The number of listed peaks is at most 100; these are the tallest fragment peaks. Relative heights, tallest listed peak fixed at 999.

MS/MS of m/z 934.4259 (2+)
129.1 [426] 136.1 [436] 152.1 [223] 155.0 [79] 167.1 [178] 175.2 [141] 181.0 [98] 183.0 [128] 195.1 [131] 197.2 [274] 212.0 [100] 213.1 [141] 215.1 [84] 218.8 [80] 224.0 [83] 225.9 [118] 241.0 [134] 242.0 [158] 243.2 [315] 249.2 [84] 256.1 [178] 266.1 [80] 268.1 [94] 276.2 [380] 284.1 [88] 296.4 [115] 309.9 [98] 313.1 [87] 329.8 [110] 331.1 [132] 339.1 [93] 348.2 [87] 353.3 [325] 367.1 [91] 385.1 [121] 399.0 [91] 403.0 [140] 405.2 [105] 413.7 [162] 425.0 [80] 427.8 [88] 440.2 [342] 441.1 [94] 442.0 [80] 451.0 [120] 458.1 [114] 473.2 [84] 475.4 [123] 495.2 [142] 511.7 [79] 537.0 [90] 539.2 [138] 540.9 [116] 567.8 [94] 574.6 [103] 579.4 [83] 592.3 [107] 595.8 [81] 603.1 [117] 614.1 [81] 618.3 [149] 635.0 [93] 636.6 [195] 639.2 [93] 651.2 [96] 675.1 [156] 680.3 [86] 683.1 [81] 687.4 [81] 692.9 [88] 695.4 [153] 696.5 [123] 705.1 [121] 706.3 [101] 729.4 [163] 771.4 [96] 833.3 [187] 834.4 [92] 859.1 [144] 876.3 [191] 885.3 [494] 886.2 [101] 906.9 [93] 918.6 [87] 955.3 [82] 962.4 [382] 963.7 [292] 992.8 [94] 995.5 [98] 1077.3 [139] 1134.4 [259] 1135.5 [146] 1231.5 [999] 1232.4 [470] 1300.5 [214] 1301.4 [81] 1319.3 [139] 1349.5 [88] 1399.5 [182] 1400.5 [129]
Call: KLEVS[Phospho]PGDEQSNVETR 99%
Modifications: phosphorylation on S5
Molecular formula: C73H123N22O33P
Mass error: +0.6 ppm
Matched intensity: 35%
Bonds covered: 11 of 15
Organism: Mus musculus
Observed mass: 1866.837 Da
Order not shown by the fragments: K1-L2, E3-S5, N12-V13
Labelled peaks: 1231.5 (y11) | 885.3 (parent-H3PO4^2) | 1232.4 (y11 13C) | 962.4 (y8) | 276.2 (y2) | 353.3 (b3-H2O) | 1134.4 (y10) | 1300.5 (y12-H3PO4) | 833.3 (y7) | 1399.5 (y13-H3PO4) | 242.0 (b2) | 618.3 (y5) | 1135.5 (y10 13C) | 175.2 (y1) | 1077.3 (y9) | 539.2 (b5-H3PO4 or y9^2) | 1400.5 (y13-H3PO4 13C) | 705.1 (y6) | 405.2 (y3) | 567.8 (y10^2) | 834.4 (y7 13C) | 224.0 (b2-H2O) | 1301.4 (y12-H3PO4 13C)

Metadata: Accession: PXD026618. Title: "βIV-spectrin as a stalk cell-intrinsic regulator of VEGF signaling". The sample was prepared from Mus musculus. Sample details: material: endothelial cells; extract: phosphopeptide enrichment, TiO2. For these measurements the instrument was Orbitrap Fusion Lumos. Fragment masses are of low resolution, good to about 0.5 m/z.